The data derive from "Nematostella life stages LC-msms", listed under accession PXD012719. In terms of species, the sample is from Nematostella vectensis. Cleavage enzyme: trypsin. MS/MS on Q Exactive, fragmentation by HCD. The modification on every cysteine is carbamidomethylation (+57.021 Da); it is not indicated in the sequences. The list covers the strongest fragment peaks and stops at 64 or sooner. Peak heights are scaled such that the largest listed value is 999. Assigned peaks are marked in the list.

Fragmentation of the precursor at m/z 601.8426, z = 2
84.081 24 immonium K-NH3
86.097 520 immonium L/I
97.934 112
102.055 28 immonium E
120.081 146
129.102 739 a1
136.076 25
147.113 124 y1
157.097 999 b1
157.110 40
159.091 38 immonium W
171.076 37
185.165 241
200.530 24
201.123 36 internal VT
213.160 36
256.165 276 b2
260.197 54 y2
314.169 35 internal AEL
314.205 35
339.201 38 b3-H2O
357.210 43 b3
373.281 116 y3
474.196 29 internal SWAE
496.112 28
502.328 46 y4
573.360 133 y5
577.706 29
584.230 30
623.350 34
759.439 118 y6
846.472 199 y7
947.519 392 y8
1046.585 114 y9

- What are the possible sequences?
  - (+43.01)-LVTSWAELLK - 0.90